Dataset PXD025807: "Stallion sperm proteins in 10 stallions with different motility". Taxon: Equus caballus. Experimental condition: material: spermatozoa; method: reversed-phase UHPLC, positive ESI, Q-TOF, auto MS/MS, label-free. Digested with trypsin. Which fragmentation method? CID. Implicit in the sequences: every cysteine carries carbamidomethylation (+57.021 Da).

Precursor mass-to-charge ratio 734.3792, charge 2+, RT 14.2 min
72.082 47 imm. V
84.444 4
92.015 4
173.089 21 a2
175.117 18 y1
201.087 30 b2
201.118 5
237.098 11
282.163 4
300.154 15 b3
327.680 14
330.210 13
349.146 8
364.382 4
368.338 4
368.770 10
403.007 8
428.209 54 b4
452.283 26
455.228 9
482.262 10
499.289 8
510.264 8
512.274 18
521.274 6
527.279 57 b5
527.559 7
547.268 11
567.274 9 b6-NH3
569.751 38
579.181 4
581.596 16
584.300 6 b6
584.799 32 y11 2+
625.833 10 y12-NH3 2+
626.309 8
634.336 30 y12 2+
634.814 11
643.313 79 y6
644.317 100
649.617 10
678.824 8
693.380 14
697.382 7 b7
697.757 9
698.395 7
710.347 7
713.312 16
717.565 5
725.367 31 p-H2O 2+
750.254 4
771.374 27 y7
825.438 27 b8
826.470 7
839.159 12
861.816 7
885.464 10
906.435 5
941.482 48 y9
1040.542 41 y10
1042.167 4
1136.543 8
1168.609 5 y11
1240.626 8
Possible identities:
* AEVQVGLQPGQGER 99%
Monoisotopic mass: 1466.7478 Da | Share of listed intensity explained: 54% | Bonds covered: 8 of 13 | Protein: Sugar phosphate phosphatase (ARMT1, F6UY34) | Residues: 478-491 | Organism: Equus caballus